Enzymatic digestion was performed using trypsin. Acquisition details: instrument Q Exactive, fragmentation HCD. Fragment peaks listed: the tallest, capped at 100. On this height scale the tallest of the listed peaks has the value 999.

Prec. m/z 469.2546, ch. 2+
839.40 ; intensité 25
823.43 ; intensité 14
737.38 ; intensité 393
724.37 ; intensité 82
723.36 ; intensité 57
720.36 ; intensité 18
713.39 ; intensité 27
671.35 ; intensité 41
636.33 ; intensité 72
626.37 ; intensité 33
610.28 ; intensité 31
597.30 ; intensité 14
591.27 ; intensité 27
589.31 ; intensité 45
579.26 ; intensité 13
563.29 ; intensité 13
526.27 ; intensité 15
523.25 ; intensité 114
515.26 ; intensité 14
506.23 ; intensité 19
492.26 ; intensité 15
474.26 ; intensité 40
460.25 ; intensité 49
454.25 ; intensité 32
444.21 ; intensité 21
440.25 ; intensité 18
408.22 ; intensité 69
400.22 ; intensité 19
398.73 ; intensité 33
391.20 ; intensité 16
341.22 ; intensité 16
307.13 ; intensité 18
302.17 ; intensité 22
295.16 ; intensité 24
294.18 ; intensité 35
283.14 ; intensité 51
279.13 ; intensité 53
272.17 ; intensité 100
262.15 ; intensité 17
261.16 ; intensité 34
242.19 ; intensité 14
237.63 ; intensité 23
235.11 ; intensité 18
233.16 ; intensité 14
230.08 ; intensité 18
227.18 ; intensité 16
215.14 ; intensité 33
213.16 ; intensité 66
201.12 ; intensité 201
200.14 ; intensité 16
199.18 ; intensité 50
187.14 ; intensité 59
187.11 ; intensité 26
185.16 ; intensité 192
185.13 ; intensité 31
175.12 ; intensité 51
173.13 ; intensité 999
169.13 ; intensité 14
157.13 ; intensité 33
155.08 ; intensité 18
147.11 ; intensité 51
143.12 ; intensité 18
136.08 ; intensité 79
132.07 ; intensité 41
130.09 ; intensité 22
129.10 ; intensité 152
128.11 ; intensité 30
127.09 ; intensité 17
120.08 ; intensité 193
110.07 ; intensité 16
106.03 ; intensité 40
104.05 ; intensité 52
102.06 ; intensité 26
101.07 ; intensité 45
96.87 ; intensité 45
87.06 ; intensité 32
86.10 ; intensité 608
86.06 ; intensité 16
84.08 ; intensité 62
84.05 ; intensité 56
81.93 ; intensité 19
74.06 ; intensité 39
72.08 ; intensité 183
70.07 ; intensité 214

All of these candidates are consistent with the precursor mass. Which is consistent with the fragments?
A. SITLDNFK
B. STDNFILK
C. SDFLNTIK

A fits best.

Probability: 0.99
Interpreted peaks:
| m/z | ion |
|---|---|
| 173.13 | a2 |
| 86.10 | imm(L/I) |
| 737.38 | y6 |
| 201.12 | b2 |
| 120.08 | imm(F) |
| 129.10 | y1-H2O |
| 523.25 | y4 |
| 636.33 | y5 |
| 408.22 | y3 |
| 84.08 | imm(K-NH3) |
| 187.14 | int IT-CO |
| 147.11 | y1 |
| 460.25 | parent-H2O++ |
| 74.06 | imm(T) |
| 294.18 | y2 |
| 215.14 | int IT |
| 87.06 | imm(N) |
| 130.09 | y1-NH3 |
| 302.17 | b3 |
| 444.21 | int TLDN |
| 506.23 | y4-NH3 |
| 230.08 | int DN |
| 720.36 | y6-NH3 |
| 391.20 | y3-NH3 |